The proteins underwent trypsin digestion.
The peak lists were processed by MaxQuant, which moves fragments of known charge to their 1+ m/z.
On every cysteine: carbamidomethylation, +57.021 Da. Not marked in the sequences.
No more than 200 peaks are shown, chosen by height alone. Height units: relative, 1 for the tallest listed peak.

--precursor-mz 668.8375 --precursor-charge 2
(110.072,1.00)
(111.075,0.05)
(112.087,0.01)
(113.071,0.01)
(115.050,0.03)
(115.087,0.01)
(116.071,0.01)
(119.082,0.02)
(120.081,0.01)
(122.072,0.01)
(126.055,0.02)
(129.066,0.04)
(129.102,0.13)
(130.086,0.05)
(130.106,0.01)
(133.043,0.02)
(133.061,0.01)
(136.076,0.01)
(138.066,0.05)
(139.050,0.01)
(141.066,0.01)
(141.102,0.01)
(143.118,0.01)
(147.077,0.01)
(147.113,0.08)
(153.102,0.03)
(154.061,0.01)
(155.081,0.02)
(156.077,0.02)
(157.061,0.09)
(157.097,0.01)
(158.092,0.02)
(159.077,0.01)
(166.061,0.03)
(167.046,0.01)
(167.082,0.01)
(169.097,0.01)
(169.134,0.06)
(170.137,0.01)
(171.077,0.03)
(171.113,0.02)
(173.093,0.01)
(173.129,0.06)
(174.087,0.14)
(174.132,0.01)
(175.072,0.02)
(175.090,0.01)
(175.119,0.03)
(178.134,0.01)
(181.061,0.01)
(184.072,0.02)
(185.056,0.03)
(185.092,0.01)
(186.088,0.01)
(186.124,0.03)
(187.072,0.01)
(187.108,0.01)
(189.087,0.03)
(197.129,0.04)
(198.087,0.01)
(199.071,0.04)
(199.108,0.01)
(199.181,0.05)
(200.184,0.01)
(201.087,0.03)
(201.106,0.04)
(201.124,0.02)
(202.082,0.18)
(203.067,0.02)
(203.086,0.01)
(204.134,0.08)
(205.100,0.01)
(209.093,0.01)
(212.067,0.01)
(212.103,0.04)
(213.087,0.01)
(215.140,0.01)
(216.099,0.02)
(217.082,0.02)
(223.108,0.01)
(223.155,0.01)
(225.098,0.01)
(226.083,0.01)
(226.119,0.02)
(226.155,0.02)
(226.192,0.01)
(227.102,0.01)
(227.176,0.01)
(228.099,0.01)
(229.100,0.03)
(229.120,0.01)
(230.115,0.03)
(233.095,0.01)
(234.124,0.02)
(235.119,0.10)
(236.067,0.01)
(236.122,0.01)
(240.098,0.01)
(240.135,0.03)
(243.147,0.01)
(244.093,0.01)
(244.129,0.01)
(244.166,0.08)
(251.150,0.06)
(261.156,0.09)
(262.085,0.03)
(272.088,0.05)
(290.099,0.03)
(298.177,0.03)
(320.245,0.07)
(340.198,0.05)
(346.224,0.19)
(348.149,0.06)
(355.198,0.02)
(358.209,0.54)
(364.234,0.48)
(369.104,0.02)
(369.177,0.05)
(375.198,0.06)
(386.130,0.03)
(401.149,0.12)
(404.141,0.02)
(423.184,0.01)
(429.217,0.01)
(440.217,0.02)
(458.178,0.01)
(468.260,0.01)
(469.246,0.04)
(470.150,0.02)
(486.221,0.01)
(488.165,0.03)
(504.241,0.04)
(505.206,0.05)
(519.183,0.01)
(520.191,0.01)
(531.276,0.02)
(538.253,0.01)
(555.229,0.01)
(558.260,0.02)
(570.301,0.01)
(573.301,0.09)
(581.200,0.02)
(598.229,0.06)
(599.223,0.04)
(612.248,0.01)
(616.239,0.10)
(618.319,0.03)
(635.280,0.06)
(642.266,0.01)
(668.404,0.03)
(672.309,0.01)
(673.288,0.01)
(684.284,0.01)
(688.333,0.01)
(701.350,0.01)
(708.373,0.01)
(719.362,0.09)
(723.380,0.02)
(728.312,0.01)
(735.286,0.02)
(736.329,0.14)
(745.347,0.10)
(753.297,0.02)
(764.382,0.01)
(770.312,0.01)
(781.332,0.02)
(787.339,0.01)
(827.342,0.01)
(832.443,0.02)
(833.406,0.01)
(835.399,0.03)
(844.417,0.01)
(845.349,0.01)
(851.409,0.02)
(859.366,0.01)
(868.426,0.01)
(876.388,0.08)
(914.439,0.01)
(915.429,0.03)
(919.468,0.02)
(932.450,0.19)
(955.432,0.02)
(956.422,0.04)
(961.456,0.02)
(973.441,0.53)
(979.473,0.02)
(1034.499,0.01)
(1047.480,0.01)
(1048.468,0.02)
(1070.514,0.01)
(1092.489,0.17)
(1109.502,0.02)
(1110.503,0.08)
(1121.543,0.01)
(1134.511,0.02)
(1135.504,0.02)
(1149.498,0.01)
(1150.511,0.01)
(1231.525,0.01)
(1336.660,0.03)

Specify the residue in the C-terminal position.
Lysine, symbol K.

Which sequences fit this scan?
LLHPMGDSQPGGK, 99%

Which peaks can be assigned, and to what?
147.113,y1 +K
204.134,y2 +G
261.156,y3 +G
358.209,y4 +P
573.301,y6 +SQ
688.333,y7 +D
745.347,y8 +G
876.388,y9 +M
973.441,y10 +P
1110.503,y11 +H
227.176,b2 +LL
364.234,b3 +H
764.382,b7
851.409,b8 +S
979.473,b9 +Q
129.102,y1-H2O
130.086,y1-NH3
186.124,y2-H2O
187.108,y2-NH3
243.147,y3-H2O
244.129,y3-NH3
340.198,y4-H2O
469.246,y5-NH3
859.366,y9-NH3
955.432,y10-H2O
956.422,y10-NH3
1092.489,y11-H2O
346.224,b3-H2O
833.406,b8-H2O
961.456,b9-H2O
199.181,a2
1336.660,precursor
115.050,int. GG
155.081,int. PG
175.072,int. DS-CO
185.056,int. DS-H2O
198.087,int. SQ-H2O
201.106,int. PM-CO
203.067,int. DS
212.103,int. PGG
216.099,int. SQ
223.155,int. LH-CO
226.119,int. QP
229.100,int. PM
235.119,int. HP
251.150,int. LH
401.149,int. PMGD
423.184,int. HPMG
616.239,int. PMGDSQ
110.072,H immonium
111.075,H immonium iso1
130.106,y1-H2O iso1
200.184,a2 iso1
236.122,int. HP iso1

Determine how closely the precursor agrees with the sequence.
Calculation gives m/z 668.8375, hence an error of -0.1 ppm.

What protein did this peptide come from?
Chromatin complexes subunit BAP18-like (LOC118279137, A0A2H1V4Z7, Spodoptera frugiperda), residues 28 to 40; the same sequence is also encoded elsewhere (other genes: 1).

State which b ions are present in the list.
b2, b3, b7, b8 and b9.

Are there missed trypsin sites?
None.